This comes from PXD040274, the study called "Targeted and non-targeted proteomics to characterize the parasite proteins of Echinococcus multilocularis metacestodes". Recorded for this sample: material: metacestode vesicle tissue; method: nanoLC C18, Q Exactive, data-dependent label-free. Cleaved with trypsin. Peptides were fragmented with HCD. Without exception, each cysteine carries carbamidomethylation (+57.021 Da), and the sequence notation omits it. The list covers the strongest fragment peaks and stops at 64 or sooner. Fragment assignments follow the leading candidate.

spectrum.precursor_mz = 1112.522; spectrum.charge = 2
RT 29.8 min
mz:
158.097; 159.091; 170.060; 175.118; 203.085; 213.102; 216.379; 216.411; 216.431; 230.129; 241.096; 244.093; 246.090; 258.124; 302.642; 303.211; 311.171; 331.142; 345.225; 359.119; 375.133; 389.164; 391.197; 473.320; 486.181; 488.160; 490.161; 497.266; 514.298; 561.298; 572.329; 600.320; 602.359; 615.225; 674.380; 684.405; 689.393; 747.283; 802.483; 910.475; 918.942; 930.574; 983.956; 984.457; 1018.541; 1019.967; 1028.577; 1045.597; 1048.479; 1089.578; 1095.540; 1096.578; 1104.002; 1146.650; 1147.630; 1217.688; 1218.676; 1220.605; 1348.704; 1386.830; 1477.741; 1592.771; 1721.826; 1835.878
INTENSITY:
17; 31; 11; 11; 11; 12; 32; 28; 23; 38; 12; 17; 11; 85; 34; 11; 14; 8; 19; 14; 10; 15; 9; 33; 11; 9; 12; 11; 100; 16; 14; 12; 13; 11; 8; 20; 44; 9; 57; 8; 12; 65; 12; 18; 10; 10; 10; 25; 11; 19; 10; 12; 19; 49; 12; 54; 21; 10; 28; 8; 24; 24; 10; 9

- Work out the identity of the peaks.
  303.211 -> y2 +RK; 473.320 -> y4 +GI; 602.359 -> y5 +E; 689.393 -> y6 +S; 802.483 -> y7 +L; 930.574 -> y8 +K; 1045.597 -> y9 +D; 1146.650 -> y10 +T; 1217.688 -> y11 +A; 1348.704 -> y12 +M; 1477.741 -> y13 +E; 1592.771 -> y14 +D; 1721.826 -> y15 +E; 1835.878 -> y16 +N; 983.956 -> y17^2+ +M; 258.124 -> b2 +WA; 389.164 -> b3 +M; 747.283 -> b6 +NED; 1028.577 -> y9-17; 514.298 -> y9-18^2+; 486.181 -> b4-17; 615.225 -> b5-17; 230.129 -> a2; 1104.002 -> precursor-17^2+; 203.085 -> AM internal; 244.093 -> NE internal; 246.090 -> MN internal; 359.119 -> NED internal; 375.133 -> MNE internal; 488.160 -> NEDE internal; 490.161 -> MNED internal; 159.091 -> imm. W; 984.457 -> y17^2+ isotope

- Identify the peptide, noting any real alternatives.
  WAMNEDEMATDKLSEGIRK - 0.99

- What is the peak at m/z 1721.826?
  For m/z 1721.826, the assignment is y15: the last 15 residues (EDEMATDKLSEGIRK), charge 1+.

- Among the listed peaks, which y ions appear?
  y2, y4, y5, y6, y7, y8, y9, y10, y11, y12, y13, y14, y15, y16 and y17.

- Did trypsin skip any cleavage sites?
  The chain stayed uncut after K12 and R18, which makes 2.